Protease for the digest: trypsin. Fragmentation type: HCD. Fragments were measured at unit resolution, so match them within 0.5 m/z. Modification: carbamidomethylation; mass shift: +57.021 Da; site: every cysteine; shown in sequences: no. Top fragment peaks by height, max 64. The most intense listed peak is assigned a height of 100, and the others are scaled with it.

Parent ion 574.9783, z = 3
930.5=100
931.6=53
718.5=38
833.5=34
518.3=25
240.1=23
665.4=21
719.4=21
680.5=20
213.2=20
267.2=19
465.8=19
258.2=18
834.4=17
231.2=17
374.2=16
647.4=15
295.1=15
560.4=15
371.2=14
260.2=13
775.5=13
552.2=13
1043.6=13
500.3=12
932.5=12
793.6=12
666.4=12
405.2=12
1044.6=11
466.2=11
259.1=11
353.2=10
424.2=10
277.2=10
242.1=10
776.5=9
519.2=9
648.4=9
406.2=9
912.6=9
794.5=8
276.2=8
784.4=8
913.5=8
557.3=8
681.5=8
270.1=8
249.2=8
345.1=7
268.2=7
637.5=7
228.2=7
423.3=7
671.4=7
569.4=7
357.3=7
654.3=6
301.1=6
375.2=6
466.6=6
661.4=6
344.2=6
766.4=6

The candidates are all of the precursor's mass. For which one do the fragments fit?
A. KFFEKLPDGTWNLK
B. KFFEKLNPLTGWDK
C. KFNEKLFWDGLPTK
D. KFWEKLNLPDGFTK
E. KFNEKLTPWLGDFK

KFFEKLPDGTWNLK (A).

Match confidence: secure, 99%
Fragment assignments:
- b2-H2O, 258.2
- y2, 260.2
- b2, 276.2
- y3-NH3, 357.3
- y3, 374.2
- y3 isotope, 375.2
- b3-H2O, 405.2
- b3, 423.3
- y8²⁺, 465.8
- b4, 552.2
- y4, 560.4
- parent-H2O³⁺, 569.4
- y5, 661.4
- b5, 680.5
- b5 isotope, 681.5
- y6, 718.5
- y6 isotope, 719.4
- b6-H2O, 775.5
- b6, 793.6
- y7, 833.5
- y7 isotope, 834.4
- y8, 930.5
- y8 isotope, 931.6
- y9, 1043.6